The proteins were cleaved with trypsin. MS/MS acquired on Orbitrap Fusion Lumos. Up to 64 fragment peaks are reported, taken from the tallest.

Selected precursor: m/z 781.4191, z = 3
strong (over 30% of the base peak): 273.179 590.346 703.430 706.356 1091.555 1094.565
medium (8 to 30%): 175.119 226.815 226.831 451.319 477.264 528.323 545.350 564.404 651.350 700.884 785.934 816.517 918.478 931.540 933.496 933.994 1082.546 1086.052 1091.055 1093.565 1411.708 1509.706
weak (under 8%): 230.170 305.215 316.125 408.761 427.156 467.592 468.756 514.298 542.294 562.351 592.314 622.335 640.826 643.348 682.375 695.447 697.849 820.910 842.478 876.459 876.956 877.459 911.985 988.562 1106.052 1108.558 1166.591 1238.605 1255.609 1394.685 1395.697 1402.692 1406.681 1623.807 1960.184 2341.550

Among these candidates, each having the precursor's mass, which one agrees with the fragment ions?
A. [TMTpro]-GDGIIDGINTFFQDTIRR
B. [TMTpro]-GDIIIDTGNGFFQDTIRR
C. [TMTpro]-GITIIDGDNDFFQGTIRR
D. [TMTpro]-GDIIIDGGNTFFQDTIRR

Choose D, [TMTpro]-GDIIIDGGNTFFQDTIRR. The number of matched b and y ions is 6 for A, 12 for B, 3 for C and 14 for D.

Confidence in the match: secure
Fragment annotation:
ion	m/z
y1	175.119
y4 2+	273.179
tag ion	305.215
b2	477.264
y4-NH3	528.323
y4	545.350
a3	562.351
b3	590.346
y9 2+	592.314
y10-NH3 2+	640.826
y5-NH3	643.348
y12-NH3 2+	697.849
b4	703.430
y12 2+	706.356
b5	816.517
y15 2+	876.956
y15 2+ iso1	877.459
y7-NH3	918.478
b6	931.540
y16 2+	933.496
y16 2+ iso1	933.994
b7	988.562
y9-NH3	1166.591
y12-NH3	1394.685
y12-NH3 iso1	1395.697
y12	1411.708
y13-NH3	1509.706